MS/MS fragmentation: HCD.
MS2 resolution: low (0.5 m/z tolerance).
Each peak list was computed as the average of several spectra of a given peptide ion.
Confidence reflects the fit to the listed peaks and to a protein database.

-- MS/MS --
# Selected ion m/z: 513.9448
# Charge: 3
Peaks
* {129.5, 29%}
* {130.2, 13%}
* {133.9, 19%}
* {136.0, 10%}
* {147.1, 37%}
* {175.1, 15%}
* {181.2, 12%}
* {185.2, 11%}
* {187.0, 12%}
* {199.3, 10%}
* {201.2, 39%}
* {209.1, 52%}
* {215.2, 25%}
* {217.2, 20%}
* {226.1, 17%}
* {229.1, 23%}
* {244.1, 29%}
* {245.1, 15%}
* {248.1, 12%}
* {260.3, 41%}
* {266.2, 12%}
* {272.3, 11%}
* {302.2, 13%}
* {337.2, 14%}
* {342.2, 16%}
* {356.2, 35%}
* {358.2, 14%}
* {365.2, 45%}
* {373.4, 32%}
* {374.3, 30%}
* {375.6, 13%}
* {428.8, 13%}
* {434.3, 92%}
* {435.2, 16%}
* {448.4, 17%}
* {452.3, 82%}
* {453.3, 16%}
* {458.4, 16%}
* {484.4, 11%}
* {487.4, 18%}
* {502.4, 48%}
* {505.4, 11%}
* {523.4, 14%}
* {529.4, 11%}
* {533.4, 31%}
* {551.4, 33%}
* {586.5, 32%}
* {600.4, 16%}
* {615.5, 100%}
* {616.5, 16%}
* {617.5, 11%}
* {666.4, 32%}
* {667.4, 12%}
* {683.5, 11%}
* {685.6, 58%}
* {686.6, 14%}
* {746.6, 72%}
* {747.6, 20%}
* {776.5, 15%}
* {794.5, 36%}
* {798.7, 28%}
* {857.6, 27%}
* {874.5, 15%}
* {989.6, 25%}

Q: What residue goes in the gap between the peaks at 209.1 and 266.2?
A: The interval measures 57.1 and matches glycine (G), residue mass 57.0.

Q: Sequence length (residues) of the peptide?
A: 14 residues long.

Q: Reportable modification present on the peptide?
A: No, nothing to report.

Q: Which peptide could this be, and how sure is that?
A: HAGVSVDQMLEILK (almost certain, 99%)

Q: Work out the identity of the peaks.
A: 133.9 is b3++ | 147.1 is y1 | 181.2 is a2 | 209.1 is b2 | 260.3 is y2 | 266.2 is b3 | 365.2 is b4 | 373.4 is y3 | 434.3 is b5-H2O | 435.2 is b5-H2O iso1 | 452.3 is b5 | 453.3 is b5 iso1 | 484.4 is y4-H2O | 502.4 is y4 | 523.4 is a6 | 533.4 is b6-H2O | 551.4 is b6 | 615.5 is y5 | 616.5 is y5 iso1 | 666.4 is b7 or y12++ | 746.6 is y6 | 747.6 is y6 iso1 | 794.5 is b8 | 857.6 is y7-NH3 | 874.5 is y7 | 989.6 is y8

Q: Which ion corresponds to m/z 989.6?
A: Identity of m/z 989.6: y8 - the last 8 residues (DQMLEILK), charge 1+.

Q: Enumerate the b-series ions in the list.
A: b2, b3, b4, b5, b6 and b8.

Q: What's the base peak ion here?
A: For m/z 615.5, the assignment is y5: the last 5 residues (LEILK), charge 1+.

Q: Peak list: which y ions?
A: y1, y2, y3, y4, y5, y6, y7 and y8.